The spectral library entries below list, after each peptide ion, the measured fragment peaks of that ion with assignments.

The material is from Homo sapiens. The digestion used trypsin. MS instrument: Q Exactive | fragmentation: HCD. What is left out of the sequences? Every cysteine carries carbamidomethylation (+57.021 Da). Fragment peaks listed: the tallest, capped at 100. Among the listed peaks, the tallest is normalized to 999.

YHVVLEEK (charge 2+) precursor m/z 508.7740
102.055 (62) = Imm-E
110.072 (287) = Imm-H
119.049 (14)
129.102 (220) = y1-H2O
130.076 (12)
130.086 (158) = y1-NH3
136.065 (13)
136.076 (182) = Imm-Y
138.066 (20)
147.113 (204) = y1
166.061 (251)
171.149 (27) = internal VV-CO
185.165 (23) = internal VL-CO
195.113 (11)
199.144 (90) = internal VV
209.139 (105) = internal HV-CO
213.160 (40) = internal VL
215.139 (16) = internal LE-CO
222.124 (14)
228.113 (103)
237.134 (139) = internal HV
240.112 (11)
240.135 (81)
241.082 (13) = internal EE-H2O
241.116 (13)
243.134 (64) = internal LE
257.141 (14)
258.145 (296) = y2-H2O
259.093 (29) = internal EE
265.129 (17)
273.134 (282) = a2
276.155 (277) = y2
284.103 (325)
301.129 (999) = b2
312.227 (63) = internal VVL
318.191 (28)
324.155 (13)
328.187 (11)
336.203 (45) = internal HVV
342.202 (41) = internal VLE
364.197 (25)
369.178 (15)
372.175 (47) = internal LEE
382.187 (20) = b3-H2O
387.187 (149) = y3-H2O
400.197 (326) = b3
405.198 (103) = y3
413.275 (18)
427.242 (257) = y7^2
441.272 (56) = internal VVLE
446.271 (11)
449.287 (39) = internal HVVL
457.233 (15)
471.245 (45) = internal VLEE
482.251 (11)
491.256 (12)
499.266 (92) = b4
513.283 (16)
518.282 (212) = y4
550.331 (13)
570.312 (22)
578.331 (82)
584.352 (18) = a5
599.337 (15) = y5-H2O
612.349 (71) = b5
617.350 (317) = y5
642.324 (23)
698.409 (16) = y6-H2O
707.372 (37)
713.394 (12) = a6
716.419 (602) = y6
741.391 (56) = b6
853.483 (51) = y7
Confidence: very high, 99%

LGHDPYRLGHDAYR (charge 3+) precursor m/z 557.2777
101.071 (68)
110.063 (68)
110.071 (999) = Imm-H
112.087 (53) = Imm-R-NH3
113.059 (58)
117.294 (40)
129.054 (79)
129.101 (166)
130.085 (57)
131.069 (197)
136.076 (67) = Imm-Y
147.113 (49)
149.080 (134)
167.092 (89) = internal GH-CO
175.117 (191) = y1
179.011 (40)
181.107 (51)
195.088 (259) = internal GH
235.082 (49)
253.092 (314) = internal HD
255.558 (42)
290.159 (46) = b3-H2O
292.102 (54)
308.170 (178) = b3
310.112 (136) = internal GHD
409.218 (245) = y3
423.194 (120) = b4
464.996 (45)
524.243 (83) = y4
624.316 (133) = y10^2
640.917 (42)
681.818 (52) = y11^2
718.322 (60) = y6
750.872 (49)
790.383 (48)
831.403 (95) = y7
839.408 (118) = b7
890.451 (49)
927.163 (44)
1280.024 (41)
Confidence: very high, 99%

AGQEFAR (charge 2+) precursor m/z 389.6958
101.006 (29)
101.071 (522) = a2
102.056 (33) = Imm-E
110.072 (70)
112.087 (32) = Imm-R-NH3
113.072 (26)
114.067 (31)
115.087 (30)
115.975 (28)
116.071 (29)
120.081 (243) = Imm-F
120.090 (22)
126.055 (43)
129.055 (102)
129.066 (397) = b2
129.102 (336)
130.086 (47)
131.070 (141)
136.052 (27)
136.076 (115)
138.055 (33)
144.066 (41)
146.092 (109)
147.113 (58)
148.076 (26)
149.081 (159)
152.034 (19)
153.079 (29)
158.093 (104) = y1-NH3
167.093 (19)
169.061 (93)
173.129 (30)
175.119 (511) = y1
186.088 (210) = internal GQ
191.118 (20) = internal FA-CO
193.097 (84)
195.077 (53)
197.116 (38)
205.108 (25)
212.104 (40)
213.087 (30)
215.140 (37)
219.114 (28) = internal FA
223.066 (46)
223.118 (53)
229.130 (142) = a3
230.113 (30) = internal QE-CO
240.100 (39) = b3-NH3
241.082 (63)
241.127 (23)
244.065 (34)
244.165 (31)
246.156 (338) = y2
246.183 (19)
249.123 (23)
257.126 (54) = b3
258.110 (35) = internal QE
270.109 (23)
271.123 (36)
273.121 (18)
274.189 (26)
275.210 (18)
288.150 (32)
298.106 (35)
299.064 (29)
307.657 (20)
308.147 (19)
315.130 (45) = internal GQE
316.661 (289) = y5-H2O^2
316.700 (20)
328.145 (72)
330.149 (22)
336.660 (21)
337.152 (78)
345.665 (41) = y6-NH3^2
358.184 (17)
360.160 (23)
376.197 (85) = y3-NH3
393.224 (697) = y3
398.241 (38)
475.327 (19)
487.293 (22)
504.256 (179) = y4-H2O
505.249 (43)
522.267 (999) = y4
558.323 (35)
615.294 (46)
620.337 (27)
621.344 (29)
632.322 (50)
633.299 (356) = y5-NH3
633.416 (21)
640.383 (26)
650.326 (291) = y5
672.308 (31)
690.322 (220) = y6-NH3
707.347 (454) = y6
719.406 (18)
720.412 (45)
721.414 (48)
Confidence: very high, 99%

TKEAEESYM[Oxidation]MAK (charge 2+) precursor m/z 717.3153
110.072 (72)
113.060 (45)
119.071 (30)
129.055 (83)
129.102 (999) = y1-H2O
130.086 (55) = y1-NH3
131.070 (153)
133.050 (49)
147.113 (92) = y1
149.081 (170)
167.092 (43)
175.118 (39)
185.128 (31)
186.059 (76)
195.114 (41)
205.107 (57)
205.731 (30)
207.087 (45)
212.140 (66) = b2-H2O
213.123 (43) = b2-NH3
218.150 (69) = y2
223.117 (78)
230.150 (289) = b2
241.130 (43)
245.104 (51)
261.131 (37)
263.112 (82)
271.110 (42)
272.171 (222)
281.124 (30)
286.141 (55)
291.268 (36)
315.169 (42)
341.184 (55) = b3-H2O
349.192 (51) = y3
357.177 (33)
359.192 (159) = b3
411.183 (42)
427.246 (32)
429.199 (34)
429.754 (33)
430.229 (59) = b4
432.215 (126)
434.211 (50)
443.233 (38)
447.209 (62)
496.233 (58)
658.342 (68)
666.795 (59) = y11^2
682.324 (63) = y6-CH4SO
685.316 (60) = parent-CH4SO^2
699.378 (114)
746.320 (112) = y6
748.365 (134)
749.359 (70)
775.320 (32)
811.371 (55) = y7-CH4SO
875.358 (93) = y7
940.411 (109) = y8-CH4SO
986.407 (38)
1004.408 (56) = y8
1011.442 (211) = y9-CH4SO
1021.451 (40) = b9-CH4SO
1075.441 (202) = y9
1122.483 (63)
1140.484 (301) = y10-CH4SO
1204.492 (317) = y10
Confidence: high, 95%
Also possible: TKEAEESYMM[Oxidation]AK, very low, 5%